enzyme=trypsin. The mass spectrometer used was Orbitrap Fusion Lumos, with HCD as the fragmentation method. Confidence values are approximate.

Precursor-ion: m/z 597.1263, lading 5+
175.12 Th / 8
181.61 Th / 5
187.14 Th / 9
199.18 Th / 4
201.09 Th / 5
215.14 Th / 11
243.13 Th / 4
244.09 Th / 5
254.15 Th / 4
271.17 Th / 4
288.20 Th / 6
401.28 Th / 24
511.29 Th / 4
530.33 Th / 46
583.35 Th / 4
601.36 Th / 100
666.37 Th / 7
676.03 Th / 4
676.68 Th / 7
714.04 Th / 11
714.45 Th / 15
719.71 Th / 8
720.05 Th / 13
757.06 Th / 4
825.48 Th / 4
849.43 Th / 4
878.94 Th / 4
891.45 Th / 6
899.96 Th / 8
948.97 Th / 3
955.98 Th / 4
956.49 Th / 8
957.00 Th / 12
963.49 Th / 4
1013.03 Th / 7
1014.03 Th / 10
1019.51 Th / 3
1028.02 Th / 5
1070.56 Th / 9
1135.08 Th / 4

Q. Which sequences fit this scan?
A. LTGLEHEKLLDEYKELLDQIAELLR
Confidence: high

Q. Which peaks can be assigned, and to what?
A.
ion	m/z
y1	175.12
a2	187.14
int AE	201.09
b2	215.14
int LE	243.13
int DQ	244.09
b3-H2O	254.15
y2-NH3	271.17
y2	288.20
y3	401.28
b9++	511.29
y4	530.33
y5-H2O	583.35
y5	601.36
b18+++	714.04
y6	714.45
y7-NH3	825.48
b8-NH3	891.45
b15++	899.96
b17++	1013.03
b18++	1070.56

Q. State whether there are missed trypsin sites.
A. The missed-cleavage count is 2, with no cut after K8 and K14.

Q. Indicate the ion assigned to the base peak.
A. That peak, m/z 601.36, is y5: the last 5 residues (AELLR), charge 1+.

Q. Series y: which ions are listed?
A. y1, y2, y3, y4, y5 and y6.

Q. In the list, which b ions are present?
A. b2, b9, b15, b17 and b18.